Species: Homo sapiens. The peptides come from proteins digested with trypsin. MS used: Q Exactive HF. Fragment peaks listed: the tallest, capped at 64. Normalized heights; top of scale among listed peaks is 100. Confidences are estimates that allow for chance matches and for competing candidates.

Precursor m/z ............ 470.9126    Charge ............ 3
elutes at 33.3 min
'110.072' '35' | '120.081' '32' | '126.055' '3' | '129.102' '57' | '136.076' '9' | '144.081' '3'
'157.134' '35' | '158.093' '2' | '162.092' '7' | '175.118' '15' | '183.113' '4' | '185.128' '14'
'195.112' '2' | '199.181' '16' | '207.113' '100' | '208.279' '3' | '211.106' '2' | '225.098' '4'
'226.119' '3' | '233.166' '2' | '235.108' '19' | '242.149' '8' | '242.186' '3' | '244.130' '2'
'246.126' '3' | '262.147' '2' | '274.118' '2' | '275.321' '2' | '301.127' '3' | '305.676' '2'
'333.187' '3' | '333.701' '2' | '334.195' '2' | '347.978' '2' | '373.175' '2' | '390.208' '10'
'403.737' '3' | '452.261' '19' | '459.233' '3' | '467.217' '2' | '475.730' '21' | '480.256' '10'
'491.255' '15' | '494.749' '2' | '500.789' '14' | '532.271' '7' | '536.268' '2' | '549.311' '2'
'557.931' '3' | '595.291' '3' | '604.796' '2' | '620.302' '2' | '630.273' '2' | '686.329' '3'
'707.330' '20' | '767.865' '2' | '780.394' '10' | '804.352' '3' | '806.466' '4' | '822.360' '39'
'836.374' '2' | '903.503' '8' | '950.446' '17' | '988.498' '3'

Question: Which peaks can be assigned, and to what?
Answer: 207.113 [a2], 822.360 [y7], 120.081 [imm F], 475.730 [y8^2+], 707.330 [y6], 235.108 [b2], 950.446 [y8], 175.118 [y1], 491.255 [y4], 390.208 [y3], 532.271 [y9^2+], 804.352 [y7-18], 242.186 [int. LK], 158.093 [y1-17], 467.217 [y8-17^2+], 244.130 [int. KD], 620.302 [y5]

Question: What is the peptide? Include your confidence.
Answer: {"SFLLKDSETSQR": 0.99}

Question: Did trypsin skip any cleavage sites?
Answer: The peptide has 1, after K5.

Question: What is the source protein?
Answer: Serine hydroxymethyltransferase, mitochondrial (SHMT2, P34897), residues 470 to 481.

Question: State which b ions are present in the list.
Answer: b2.